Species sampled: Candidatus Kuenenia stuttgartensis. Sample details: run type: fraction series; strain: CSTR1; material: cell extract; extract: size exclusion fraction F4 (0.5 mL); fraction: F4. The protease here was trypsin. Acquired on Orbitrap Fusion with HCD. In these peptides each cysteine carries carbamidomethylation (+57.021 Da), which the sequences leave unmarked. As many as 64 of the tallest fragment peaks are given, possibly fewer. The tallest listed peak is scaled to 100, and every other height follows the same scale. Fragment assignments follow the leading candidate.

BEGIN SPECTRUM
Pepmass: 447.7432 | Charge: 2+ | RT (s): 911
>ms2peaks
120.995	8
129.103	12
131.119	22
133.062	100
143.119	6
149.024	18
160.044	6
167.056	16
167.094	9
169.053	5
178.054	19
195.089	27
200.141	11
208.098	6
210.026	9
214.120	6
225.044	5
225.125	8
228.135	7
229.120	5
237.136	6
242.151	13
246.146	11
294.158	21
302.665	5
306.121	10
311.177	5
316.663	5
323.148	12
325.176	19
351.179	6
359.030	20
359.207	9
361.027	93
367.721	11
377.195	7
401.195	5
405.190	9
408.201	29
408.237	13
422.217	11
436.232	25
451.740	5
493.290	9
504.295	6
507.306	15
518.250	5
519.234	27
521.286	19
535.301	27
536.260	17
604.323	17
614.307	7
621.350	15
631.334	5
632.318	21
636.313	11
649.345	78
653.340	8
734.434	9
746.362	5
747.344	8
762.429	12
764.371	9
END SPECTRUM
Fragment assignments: 133.06 is y1 +N | 246.15 is y2 +I | 653.34 is y6 | 242.15 is b2 +LQ | 436.23 is b4 +GH | 535.30 is b5 +V | 649.35 is b6 +N | 325.18 is b6(2+) | 762.43 is b7 +I | 228.14 is y2-H2O | 229.12 is y2-NH3 | 636.31 is y6-NH3 | 764.37 is y7-NH3 | 225.13 is b2-NH3 | 631.33 is b6-H2O | 632.32 is b6-NH3 | 316.66 is b6-NH3(2+) | 408.24 is a4 | 507.31 is a5 | 621.35 is a6 | 734.43 is a7 | 294.16 is int GHV | 323.15 is int QGH | 351.18 is int HVN | 408.20 is int GHVN | 422.22 is int QGHV
Best match: LQGHVNIN
Match confidence: 0.98
Theoretical neutral mass: 893.4719 Da; Precursor mass error: -0.1 ppm; Bonds covered: 5 of 7; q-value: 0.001; Specificity: one end was not made by the enzyme; Order taken from the database: L1-Q2, G3-H4